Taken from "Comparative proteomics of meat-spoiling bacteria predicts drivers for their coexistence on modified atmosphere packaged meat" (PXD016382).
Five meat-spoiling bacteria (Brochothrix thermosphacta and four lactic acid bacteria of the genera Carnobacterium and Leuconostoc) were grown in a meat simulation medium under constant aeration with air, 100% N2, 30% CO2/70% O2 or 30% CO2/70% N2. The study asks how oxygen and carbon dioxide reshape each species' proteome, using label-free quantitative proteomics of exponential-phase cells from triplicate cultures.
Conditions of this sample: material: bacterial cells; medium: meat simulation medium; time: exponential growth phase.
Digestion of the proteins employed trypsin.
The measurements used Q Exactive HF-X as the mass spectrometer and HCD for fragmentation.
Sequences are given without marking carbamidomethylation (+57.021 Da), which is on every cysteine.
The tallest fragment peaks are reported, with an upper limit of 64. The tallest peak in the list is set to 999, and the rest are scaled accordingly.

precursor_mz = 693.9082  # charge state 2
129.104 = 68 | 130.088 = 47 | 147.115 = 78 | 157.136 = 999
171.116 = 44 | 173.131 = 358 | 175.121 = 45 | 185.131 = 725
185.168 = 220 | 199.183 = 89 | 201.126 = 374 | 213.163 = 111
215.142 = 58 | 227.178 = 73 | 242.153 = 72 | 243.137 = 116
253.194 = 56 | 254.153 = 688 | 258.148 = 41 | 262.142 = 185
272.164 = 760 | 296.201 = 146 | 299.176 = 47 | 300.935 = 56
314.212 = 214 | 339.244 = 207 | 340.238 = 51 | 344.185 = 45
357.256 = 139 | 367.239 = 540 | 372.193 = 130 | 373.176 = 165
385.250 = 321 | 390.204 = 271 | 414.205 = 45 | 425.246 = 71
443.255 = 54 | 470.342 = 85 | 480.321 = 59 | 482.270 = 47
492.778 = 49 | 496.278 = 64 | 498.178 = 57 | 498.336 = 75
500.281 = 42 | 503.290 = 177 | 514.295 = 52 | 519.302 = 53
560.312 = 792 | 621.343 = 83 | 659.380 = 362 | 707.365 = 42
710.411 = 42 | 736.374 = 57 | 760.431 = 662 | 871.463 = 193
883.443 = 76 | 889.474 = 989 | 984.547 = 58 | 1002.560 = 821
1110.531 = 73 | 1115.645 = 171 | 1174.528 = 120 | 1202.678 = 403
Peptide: ALSLLETVGLQDK
Reliability: 0.99
Modified residues: none
Formula: C61H107N15O21
Precursor mass error: +18.2 ppm
Explained intensity: 88%
Cleavages seen: 11 of 12
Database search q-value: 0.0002
From protein: Amino acid ABC transporter ATP-binding protein (CKN69_07040, A0A2R8A3R1)
Protein positions: 119-131
Order not shown by the fragments: A1-L2
Assignments: 147.115 is y1; 262.142 is y2; 390.204 is y3; 503.290 is y4; 560.312 is y5; 659.380 is y6; 760.431 is y7; 889.474 is y8; 1002.560 is y9; 1115.645 is y10; 1202.678 is y11; 185.131 is b2; 272.164 is b3; 385.250 is b4; 498.336 is b5; 129.104 is y1-H2O; 130.088 is y1-NH3; 372.193 is y3-H2O; 373.176 is y3-NH3; 871.463 is y8-H2O; 984.547 is y9-H2O; 492.778 is y9-H2O(2+); 254.153 is b3-H2O; 367.239 is b4-H2O; 480.321 is b5-H2O; 157.136 is a2; 357.256 is a4; 470.342 is a5; 171.116 is GL internal; 173.131 is LS-CO internal; 199.183 is LL-CO internal; 201.126 is LS internal; 215.142 is LE-CO internal; 227.178 is LL internal; 242.153 is LQ internal; 243.137 is LE internal; 258.148 is TVG internal; 296.201 is LSL-H2O internal; 299.176 is GLQ internal; 314.212 is LSL internal; 344.185 is LET internal; 414.205 is GLQD internal; 443.255 is SLLE internal